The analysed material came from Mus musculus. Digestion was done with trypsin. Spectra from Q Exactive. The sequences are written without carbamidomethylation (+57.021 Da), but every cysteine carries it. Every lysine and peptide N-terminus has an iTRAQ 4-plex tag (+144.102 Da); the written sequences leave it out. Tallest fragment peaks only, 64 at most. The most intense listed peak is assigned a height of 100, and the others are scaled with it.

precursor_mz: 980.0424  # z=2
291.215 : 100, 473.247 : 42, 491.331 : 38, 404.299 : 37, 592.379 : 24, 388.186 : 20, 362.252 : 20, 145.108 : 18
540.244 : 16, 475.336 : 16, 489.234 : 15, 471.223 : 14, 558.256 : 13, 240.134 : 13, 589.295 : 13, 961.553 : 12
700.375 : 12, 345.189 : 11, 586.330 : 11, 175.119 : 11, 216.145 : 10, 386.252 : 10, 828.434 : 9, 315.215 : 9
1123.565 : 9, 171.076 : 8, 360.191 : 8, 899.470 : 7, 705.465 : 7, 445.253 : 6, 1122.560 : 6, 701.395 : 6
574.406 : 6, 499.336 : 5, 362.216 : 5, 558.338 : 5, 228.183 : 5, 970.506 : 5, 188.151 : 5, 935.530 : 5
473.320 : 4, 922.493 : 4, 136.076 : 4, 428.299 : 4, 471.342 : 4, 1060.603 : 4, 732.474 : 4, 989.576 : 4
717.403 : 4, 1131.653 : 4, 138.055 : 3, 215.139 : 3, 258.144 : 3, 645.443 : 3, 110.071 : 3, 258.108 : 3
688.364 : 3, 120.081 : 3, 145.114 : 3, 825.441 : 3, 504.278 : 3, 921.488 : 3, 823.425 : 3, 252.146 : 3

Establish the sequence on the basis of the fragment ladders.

For the precursor at m/z 980.0424 in charge state 2+, the neutral mass is 1958.070 Da.

y ladder, starting at 19.018 for water plus a proton, read from the C-terminus:
y1 291.215: +272.197 = K(+144.10)
y2 362.252: +71.037 = A
y3 475.336: +113.084 = L/I
y4 574.406: +99.070 = V
y5 645.443: +71.037 = A
y6 732.474: +87.031 = S
y? 989.576: +257.102 = a gap (could be A + W, or C(+57.02) + P, or E + Q, in either order)
y? 1060.603: +71.027 = A
y? 1131.653: +71.050 = A
Step from the last y ion to MH+: 827.42 = unidentified residues

Reading from the N-terminal end, the b series starts at a proton (1.007):
b1 216.145: +215.138 = A with the terminal +144.10
b2 345.189: +129.044 = E
b3 473.247: +128.058 = Q
b4 586.330: +113.083 = L/I
b5 700.375: +114.045 = N
b6 828.434: +128.059 = Q
b7 899.470: +71.036 = A
b8 970.506: +71.036 = A

What the steps support is AEQLNQAA<257.102>SAVLAK; they leave the rest open. Leu and Ile weigh the same, so both are written L.

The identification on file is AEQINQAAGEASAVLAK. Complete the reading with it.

Gap 257.102 -> GEA (257.101)
Whole peptide: calculated 1958.068 Da, measured 1958.070.

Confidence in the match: high, 99%
Marked peaks: 145.108 [intact tag], 188.151 [a1], 216.145 [b1], 240.134 [internal-SAV-H2O], 258.108 [internal-EQ], 258.144 [internal-SAV], 291.215 [y1], 345.189 [b2], 362.252 [y2], 445.253 [a3], 473.247 [b3], 475.336 [y3], 558.338 [a4], 574.406 [y4], 586.330 [b4], 645.443 [y5], 700.375 [b5], 732.474 [y6], 828.434 [b6], 899.470 [b7], 970.506 [b8], 989.576 [y9], 1060.603 [y10], 1131.653 [y11]